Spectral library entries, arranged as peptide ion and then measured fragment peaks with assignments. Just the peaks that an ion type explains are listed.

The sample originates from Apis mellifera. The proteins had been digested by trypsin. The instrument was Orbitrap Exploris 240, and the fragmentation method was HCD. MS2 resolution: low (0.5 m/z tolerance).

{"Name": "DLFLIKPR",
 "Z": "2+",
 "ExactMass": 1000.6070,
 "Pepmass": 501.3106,
 "ms2": [[120.18, 999, "immonium F"], [175.19, 271, "y1"], [201.19, 843, "a2"], [211.18, 93, "b2-H2O"], [229.17, 433, "b2"], [255.20, 160, "y2-NH3"], [272.23, 259, "y2"], [348.26, 77, "a3"], [358.21, 89, "b3-H2O"], [376.22, 178, "b3"], [400.28, 295, "y3"], [401.35, 102, "y3+i"], [513.41, 509, "y4"], [514.36, 146, "y4+i"], [626.54, 474, "y5"], [627.47, 178, "y5+i"], [773.55, 280, "y6"], [774.55, 149, "y6+i"]]}
Assignment confidence: very high

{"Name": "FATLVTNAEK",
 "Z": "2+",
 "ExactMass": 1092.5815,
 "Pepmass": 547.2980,
 "ms2": [[129.20, 414, "y1-H2O"], [147.22, 409, "y1"], [191.16, 999, "a2"], [201.14, 252, "b2-H2O"], [219.20, 772, "b2"], [258.22, 181, "y2-H2O"], [276.16, 224, "y2"], [302.23, 346, "b3-H2O"], [320.24, 250, "b3"], [347.24, 260, "y3"], [415.26, 120, "b4-H2O"], [444.27, 102, "y4-NH3"], [461.28, 262, "y4"], [562.37, 711, "y5"], [563.29, 180, "y5+i"], [661.42, 707, "y6"], [662.45, 220, "y6+i"], [774.42, 255, "y7"], [775.56, 126, "y7+i"], [875.56, 380, "y8"], [876.51, 181, "y8+i"], [946.61, 101, "y9"]]}
Assignment confidence: very high

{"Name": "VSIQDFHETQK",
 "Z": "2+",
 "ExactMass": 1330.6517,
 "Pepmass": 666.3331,
 "ms2": [[120.24, 133, "immonium F"], [129.18, 592, "y1-H2O"], [147.20, 727, "y1"], [159.24, 743, "a2"], [169.12, 199, "b2-H2O"], [187.18, 879, "b2"], [257.22, 284, "y2-H2O"], [258.19, 286, "y2-NH3"], [275.19, 223, "y2"], [282.25, 561, "b3-H2O"], [376.28, 636, "y3"], [487.31, 255, "y4-H2O"], [505.37, 546, "y4"], [506.34, 109, "y4+i"], [516.91, 241, "y8²⁺"], [543.34, 114, "b5"], [573.37, 169, "y9²⁺"], [625.36, 128, "y5-NH3"], [642.41, 633, "y5"], [643.28, 290, "y5+i"], [789.45, 583, "y6"], [790.45, 221, "y6+i"], [886.45, 278, "y7-H2O"], [904.53, 999, "y7"], [905.48, 493, "y7+i"], [1014.52, 170, "y8-H2O"], [1015.51, 735, "y8-NH3"], [1016.53, 340, "y8-NH3+i"], [1032.59, 562, "y8"], [1033.58, 328, "y8+i"], [1145.71, 224, "y9"], [1146.62, 145, "y9+i"], [1232.76, 157, "y10"], [1233.58, 137, "y10+i"]]}
Assignment confidence: very high

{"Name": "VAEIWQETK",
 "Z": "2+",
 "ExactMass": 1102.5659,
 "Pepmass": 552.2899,
 "ms2": [[129.20, 398, "y1-H2O"], [143.21, 999, "a2"], [147.19, 378, "y1"], [159.20, 430, "immonium W"], [171.20, 915, "b2"], [248.20, 224, "y2"], [272.24, 133, "a3"], [300.23, 387, "b3"], [359.27, 309, "y3-H2O"], [377.26, 310, "y3"], [378.19, 76, "y3+i"], [487.34, 153, "y4-H2O"], [488.33, 185, "y4-NH3"], [505.41, 239, "y4"], [506.36, 75, "y4+i"], [691.41, 508, "y5"], [692.37, 145, "y5+i"], [804.49, 208, "y6"], [805.39, 93, "y6+i"], [915.50, 71, "y7-H2O"], [933.61, 247, "y7"], [934.54, 166, "y7+i"], [1004.57, 242, "y8"], [1005.56, 111, "y8+i"]]}
Assignment confidence: very high